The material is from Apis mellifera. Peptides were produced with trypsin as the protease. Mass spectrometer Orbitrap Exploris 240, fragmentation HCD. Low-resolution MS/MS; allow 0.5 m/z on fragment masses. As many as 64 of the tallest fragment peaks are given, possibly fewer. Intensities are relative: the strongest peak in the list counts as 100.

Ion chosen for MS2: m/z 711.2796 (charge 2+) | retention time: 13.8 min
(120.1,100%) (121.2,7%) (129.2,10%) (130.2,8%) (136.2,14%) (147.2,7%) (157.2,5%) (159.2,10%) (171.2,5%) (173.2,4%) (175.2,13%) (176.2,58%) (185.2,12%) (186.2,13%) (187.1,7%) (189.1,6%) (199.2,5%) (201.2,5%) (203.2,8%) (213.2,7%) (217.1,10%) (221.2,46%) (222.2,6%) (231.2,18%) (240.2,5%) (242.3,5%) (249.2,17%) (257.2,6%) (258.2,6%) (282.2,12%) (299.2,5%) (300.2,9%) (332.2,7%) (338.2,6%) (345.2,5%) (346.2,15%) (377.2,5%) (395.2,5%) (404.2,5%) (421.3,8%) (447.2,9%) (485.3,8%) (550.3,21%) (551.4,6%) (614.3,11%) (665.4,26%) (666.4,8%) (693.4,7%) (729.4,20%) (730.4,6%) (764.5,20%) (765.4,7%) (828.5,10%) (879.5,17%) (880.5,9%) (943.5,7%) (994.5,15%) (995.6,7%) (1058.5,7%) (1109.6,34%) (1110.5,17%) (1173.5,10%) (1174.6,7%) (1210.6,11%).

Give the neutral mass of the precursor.
Using (m/z − 1.00728) × 2, the mass is 1420.545 Da.

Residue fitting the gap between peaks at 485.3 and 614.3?
The match is glutamate (E): gap 129.0, residue mass 129.0.

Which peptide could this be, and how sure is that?
FTDDDVDEM[+15.9949]YR
Match probability: 0.99

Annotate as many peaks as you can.
Y immonium 136.2, y1-18 157.2, y1 175.2, a2 221.2, b2-18 231.2, b2 249.2, y2 338.2, b3-18 346.2, y3 485.3, y4 614.3, a6 665.4, b6 693.4, y5 729.4, y5 M+1 730.4, y6 828.5, y7 943.5, y8 1058.5, y9 1173.5, y9 M+1 1174.6